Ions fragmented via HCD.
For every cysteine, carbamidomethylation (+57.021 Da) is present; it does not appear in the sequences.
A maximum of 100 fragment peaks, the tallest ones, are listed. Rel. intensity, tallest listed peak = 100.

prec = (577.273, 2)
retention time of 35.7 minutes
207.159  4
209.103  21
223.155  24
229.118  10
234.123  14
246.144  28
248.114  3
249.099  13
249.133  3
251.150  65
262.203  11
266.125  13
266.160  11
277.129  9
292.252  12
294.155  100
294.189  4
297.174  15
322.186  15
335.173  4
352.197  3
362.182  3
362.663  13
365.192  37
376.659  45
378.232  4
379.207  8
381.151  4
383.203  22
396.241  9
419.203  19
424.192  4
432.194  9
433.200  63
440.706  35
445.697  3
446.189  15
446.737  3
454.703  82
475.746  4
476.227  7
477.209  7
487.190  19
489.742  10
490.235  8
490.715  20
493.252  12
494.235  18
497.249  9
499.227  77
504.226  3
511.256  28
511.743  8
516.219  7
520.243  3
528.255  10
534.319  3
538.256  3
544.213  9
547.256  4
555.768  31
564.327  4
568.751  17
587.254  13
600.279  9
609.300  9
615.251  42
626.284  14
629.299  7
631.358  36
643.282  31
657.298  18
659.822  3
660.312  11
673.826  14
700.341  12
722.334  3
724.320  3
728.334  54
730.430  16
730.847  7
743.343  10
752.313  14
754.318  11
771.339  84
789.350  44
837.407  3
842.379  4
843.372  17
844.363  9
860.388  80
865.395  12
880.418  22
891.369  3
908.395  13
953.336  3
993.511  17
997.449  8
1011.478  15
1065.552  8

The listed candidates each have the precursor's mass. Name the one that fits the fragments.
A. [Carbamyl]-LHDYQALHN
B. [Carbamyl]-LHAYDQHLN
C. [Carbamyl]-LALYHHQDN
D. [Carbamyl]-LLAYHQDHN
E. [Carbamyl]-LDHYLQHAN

Best fit: B

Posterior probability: 99%
Fragment annotation: 246.144 y2 +LN; 383.203 y3 +H; 511.256 y4 +Q; 626.284 y5 +D; 789.350 y6 +Y; 860.388 y7 +A; 997.449 y8 +H; 499.227 y8++; 294.155 b2 +[Carbamyl]-LH; 365.192 b3 +A; 528.255 b4 +Y; 643.282 b5 +D; 771.339 b6 +Q; 908.395 b7 +H; 454.703 b7++; 229.118 y2-NH3; 493.252 y4-H2O; 494.235 y4-NH3; 842.379 y7-H2O; 490.715 y8-NH3++; 754.318 b6-NH3; 891.369 b7-NH3; 445.697 b7-H2O++; 446.189 b7-NH3++; 266.160 a2; 743.343 a6; 209.103 int HA; 223.155 int HL-CO; 251.150 int HL; 266.125 int QH; 379.207 int QHL; 381.151 int DQH; 487.190 int HAYD; 544.213 int YDQH